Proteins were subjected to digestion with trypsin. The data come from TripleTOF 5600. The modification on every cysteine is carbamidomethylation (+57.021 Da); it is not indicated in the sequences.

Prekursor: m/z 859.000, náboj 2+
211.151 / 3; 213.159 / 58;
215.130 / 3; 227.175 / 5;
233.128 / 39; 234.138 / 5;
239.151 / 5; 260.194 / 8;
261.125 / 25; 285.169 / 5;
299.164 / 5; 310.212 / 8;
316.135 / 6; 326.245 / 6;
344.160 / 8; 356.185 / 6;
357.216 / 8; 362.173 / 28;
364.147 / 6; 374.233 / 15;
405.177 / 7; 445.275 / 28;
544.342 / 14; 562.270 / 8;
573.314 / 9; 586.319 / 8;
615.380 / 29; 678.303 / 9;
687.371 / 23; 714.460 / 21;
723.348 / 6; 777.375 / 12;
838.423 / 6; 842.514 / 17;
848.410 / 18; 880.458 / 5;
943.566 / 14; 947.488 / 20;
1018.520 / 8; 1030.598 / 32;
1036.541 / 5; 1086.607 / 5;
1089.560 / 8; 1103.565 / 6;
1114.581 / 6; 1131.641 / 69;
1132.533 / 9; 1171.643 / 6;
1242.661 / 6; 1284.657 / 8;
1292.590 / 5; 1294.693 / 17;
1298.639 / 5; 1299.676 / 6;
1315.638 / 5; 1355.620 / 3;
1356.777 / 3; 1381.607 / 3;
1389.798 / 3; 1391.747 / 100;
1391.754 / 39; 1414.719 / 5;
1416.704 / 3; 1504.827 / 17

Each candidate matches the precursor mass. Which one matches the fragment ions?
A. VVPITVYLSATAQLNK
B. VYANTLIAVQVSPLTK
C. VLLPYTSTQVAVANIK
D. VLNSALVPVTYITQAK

Answer: C

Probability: 99%
Assigned peaks: 213.159 -> b2 | 227.175 -> LL internal | 233.128 -> PY-CO internal | 260.194 -> y2 | 261.125 -> PY internal | 326.245 -> b3 | 344.160 -> PYT-H2O internal | 357.216 -> y3-NH3 | 362.173 -> PYT internal | 374.233 -> y3 | 445.275 -> y4 | 544.342 -> y5 | 615.380 -> y6 | 687.371 -> y13-H2O 2+ | 714.460 -> y7 | 842.514 -> y8 | 943.566 -> y9 | 1030.598 -> y10 | 1131.641 -> y11 | 1294.693 -> y12 | 1391.754 -> y13 | 1504.827 -> y14